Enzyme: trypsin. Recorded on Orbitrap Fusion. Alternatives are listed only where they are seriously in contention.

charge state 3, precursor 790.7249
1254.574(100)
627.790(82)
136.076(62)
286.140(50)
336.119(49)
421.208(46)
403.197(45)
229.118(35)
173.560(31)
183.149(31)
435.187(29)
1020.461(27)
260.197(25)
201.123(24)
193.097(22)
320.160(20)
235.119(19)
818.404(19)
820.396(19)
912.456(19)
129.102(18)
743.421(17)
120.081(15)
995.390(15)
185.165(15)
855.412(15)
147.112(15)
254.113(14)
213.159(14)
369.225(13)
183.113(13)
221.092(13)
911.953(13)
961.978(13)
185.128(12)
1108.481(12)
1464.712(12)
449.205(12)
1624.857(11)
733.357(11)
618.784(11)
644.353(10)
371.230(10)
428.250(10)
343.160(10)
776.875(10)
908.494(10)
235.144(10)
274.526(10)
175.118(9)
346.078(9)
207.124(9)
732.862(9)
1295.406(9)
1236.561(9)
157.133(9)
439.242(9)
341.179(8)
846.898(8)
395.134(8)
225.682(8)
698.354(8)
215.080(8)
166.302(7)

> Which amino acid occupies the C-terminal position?
Lysine, symbol K.

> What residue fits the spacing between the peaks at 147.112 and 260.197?
That is a gap of 113.085, so it matches leucine or isoleucine (L/I) (residue mass 113.084).

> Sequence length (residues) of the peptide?
It has 21 residues.

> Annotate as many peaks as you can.
147.112 y1+ +K | 260.197 y2+ +L | 818.404 y6+ | 1020.461 y8+ +SD | 1254.574 y10+ +PH | 627.790 y10++ | 1464.712 y12+ +PI | 732.862 y12++ | 855.412 y15++ +ASS | 911.953 y16++ +L | 229.118 b2+ +LD | 286.140 b3+ +G | 449.205 b4+ +Y | 129.102 y1-H2O+ | 371.230 y3-H2O+ | 1236.561 y10-H2O+ | 618.784 y10-H2O++ | 846.898 y15-NH3++ | 201.123 a2+ | 421.208 a4+ | 157.133 internal LA-CO | 185.128 internal LA | 185.165 internal VL-CO | 193.097 internal GY-CO | 207.124 internal PH-CO | 213.159 internal VL | 221.092 internal GY | 235.119 internal PH | 320.160 internal GYV | 336.119 internal DGY | 343.160 internal ASSP | 435.187 internal DGYV | 136.076 immonium Y | 912.456 y16++ M+1

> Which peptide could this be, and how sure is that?
LDGYVLASSPIPHSDWNEELK
Estimated confidence: very strong, 99%
Other candidates: none

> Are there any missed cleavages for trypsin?
It has none.

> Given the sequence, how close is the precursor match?
The expected m/z is 790.7253, making the error -0.5 ppm.

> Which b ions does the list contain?
b2, b3 and b4.